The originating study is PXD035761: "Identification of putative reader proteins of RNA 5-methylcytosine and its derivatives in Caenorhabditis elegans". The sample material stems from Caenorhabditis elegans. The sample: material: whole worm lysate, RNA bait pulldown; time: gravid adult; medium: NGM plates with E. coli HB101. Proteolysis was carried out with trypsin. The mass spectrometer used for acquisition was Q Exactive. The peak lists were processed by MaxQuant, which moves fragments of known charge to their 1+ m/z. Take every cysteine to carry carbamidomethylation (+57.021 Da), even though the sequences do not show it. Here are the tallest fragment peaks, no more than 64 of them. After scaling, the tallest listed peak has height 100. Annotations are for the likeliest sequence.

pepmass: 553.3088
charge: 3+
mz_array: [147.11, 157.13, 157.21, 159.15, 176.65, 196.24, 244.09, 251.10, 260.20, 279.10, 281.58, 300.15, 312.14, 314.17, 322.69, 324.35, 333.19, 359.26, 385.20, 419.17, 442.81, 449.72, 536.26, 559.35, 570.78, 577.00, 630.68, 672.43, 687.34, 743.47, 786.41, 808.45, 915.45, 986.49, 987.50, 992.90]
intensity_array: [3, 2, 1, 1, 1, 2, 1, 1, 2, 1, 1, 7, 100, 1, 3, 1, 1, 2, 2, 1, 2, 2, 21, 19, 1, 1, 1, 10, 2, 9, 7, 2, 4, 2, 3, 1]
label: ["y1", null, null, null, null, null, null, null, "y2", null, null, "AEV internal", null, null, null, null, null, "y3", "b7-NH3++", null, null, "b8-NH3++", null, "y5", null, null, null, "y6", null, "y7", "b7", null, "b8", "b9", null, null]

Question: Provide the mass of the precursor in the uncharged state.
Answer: Result 1656.905 Da; calc: (m/z − 1.00728) × 3.

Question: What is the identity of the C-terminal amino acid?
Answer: Lysine, K.

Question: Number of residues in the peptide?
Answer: The peptide has 15 residues.

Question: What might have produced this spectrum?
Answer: VSRESLNEAIAEVLK [99%]